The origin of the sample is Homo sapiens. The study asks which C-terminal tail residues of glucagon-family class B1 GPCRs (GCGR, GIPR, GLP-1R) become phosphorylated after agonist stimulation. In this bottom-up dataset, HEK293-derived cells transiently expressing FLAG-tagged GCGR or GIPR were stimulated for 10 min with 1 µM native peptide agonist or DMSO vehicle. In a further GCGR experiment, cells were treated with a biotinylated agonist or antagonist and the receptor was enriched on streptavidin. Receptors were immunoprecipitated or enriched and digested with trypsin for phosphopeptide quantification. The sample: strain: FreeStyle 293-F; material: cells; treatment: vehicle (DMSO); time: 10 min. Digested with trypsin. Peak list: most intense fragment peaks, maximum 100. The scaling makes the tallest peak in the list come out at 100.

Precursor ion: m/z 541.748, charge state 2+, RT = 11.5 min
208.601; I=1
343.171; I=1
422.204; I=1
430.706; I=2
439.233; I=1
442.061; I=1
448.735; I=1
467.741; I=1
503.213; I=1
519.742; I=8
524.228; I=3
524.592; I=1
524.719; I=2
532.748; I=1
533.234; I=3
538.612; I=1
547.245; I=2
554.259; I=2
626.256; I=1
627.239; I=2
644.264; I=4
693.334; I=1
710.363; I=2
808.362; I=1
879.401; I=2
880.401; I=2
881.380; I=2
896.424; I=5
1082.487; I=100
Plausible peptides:
1. GEADRDTYR | secure
Mods: none
Formula: C43H67N15O18
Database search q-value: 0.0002
Protein match: Small ribosomal subunit protein eS10 (RPS10, P46783)
Protein's organism: Homo sapiens
Measured neutral mass: 1081.481 Da
Matched peaks:
- precursor, 1082.487
- y7, 896.424
- b6, 644.264
- precursor-NH3^2+, 533.234
- y5, 710.363
- y4, 554.259
- y7-NH3 isotope, 880.401
- y7-NH3, 879.401
- b6-NH3, 627.239
- y5-NH3, 693.334
- y3, 439.233
- precursor-H2O^2+, 532.748
- b6-H2O, 626.256
- y3-NH3, 422.204
- y6-NH3, 808.362